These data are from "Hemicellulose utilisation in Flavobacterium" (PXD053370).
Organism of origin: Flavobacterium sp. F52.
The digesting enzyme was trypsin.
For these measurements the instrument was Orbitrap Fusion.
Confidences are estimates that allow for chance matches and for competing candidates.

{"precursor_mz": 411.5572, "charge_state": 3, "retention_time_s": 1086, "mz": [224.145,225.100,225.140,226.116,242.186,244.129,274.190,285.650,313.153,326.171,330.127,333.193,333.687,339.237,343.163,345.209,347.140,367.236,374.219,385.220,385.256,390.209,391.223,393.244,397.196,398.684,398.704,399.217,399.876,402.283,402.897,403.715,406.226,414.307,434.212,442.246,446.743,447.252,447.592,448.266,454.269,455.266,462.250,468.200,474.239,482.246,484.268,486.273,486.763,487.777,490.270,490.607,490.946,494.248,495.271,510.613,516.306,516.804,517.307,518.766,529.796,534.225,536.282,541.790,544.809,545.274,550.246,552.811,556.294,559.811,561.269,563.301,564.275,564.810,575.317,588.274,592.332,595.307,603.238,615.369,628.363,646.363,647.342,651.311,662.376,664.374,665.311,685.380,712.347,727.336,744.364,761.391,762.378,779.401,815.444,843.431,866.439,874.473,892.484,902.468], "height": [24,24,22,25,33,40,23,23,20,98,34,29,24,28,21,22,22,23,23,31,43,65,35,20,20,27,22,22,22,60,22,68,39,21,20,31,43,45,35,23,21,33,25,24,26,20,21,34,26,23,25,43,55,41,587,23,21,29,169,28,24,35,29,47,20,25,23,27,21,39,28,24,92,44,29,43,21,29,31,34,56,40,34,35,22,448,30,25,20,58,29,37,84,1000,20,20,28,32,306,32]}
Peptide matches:
- DKPIDFDRVK (99%)
Modifications: none | Formula: C55H89N15O17 | Precursor mass error: -5.1 ppm | Intensity explained: 60% | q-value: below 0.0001
Marked peaks: b2-H2O at 226.116; b2 at 244.129; int. PID at 326.171; int. KPI at 339.237; y3-NH3 at 385.256; y6(2+) at 390.209; y3 at 402.283; y7(2+) at 446.743; b4 at 454.269; y8-H2O(2+) at 486.273; y8-NH3(2+) at 486.763; b8(2+) at 494.248; y8(2+) at 495.271; y4 at 517.307; int. DFDR at 534.225; y5-H2O at 646.363; y5-NH3 at 647.342; y5 at 664.374; int. PIDFDR at 744.364; y6-H2O at 761.391; y6-NH3 at 762.378; y6 at 779.401; y7-H2O at 874.473; y7 at 892.484